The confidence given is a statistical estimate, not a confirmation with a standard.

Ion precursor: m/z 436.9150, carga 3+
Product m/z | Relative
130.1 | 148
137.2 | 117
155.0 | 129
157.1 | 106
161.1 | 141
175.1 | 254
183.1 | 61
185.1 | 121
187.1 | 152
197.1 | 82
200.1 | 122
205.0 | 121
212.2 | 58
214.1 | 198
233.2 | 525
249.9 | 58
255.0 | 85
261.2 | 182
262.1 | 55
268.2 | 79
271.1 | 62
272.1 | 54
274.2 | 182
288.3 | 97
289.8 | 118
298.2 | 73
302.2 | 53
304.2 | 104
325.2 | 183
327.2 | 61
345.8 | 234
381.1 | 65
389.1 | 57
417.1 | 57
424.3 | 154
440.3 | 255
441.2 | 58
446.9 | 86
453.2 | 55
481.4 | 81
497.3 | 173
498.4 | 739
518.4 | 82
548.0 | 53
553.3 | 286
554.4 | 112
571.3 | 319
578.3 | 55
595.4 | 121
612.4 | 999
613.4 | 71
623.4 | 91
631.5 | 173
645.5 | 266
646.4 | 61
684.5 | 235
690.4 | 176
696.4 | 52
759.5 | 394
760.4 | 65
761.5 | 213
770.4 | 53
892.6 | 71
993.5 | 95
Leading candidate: TTITMAHLLAAR(+10)
Match confidence: very strong
Alternatives: -
Calculated mass: 1307.7259 Da; Precursor error: -2.1 ppm; Share of listed intensity explained: 25%; Cleavages seen: 8 of 11; Protein match: Protein FAM98B (FAM98B, Q52LJ0); Species: Homo sapiens; Observed mass: 1307.723 Da; Order not shown by the fragments: T1-I3
Annotation:
175.1,a2+
185.1,y1+
288.3,a3+
327.2,y3+
345.8,y6++
381.1,y7++
417.1,b4+
440.3,y4+
441.2,y4+ 13C
446.9,y8++
497.3,y9++
518.4,b10-H2O++
553.3,y5+
554.4,y5+ 13C
690.4,y6+
761.5,y7+
892.6,y8+
993.5,y9+

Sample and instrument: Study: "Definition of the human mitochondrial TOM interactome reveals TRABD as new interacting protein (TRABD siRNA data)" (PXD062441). Sample species: Homo sapiens. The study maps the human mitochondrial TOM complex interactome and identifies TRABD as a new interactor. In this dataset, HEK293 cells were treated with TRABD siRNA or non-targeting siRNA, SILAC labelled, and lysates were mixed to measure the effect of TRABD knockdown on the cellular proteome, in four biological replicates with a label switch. Experimental condition: strain: HEK293 Flp-In T-REx; material: whole cell lysate; medium: SILAC DMEM high glucose with 10% dialyzed FBS; time: 72 h after siRNA transfection; silac mix: TRABD siRNA versus non-targeting siRNA. The proteins underwent trypsin digestion. Data were collected with HCD fragmentation on Orbitrap Ascend. Fragment tolerance: 0.5 m/z.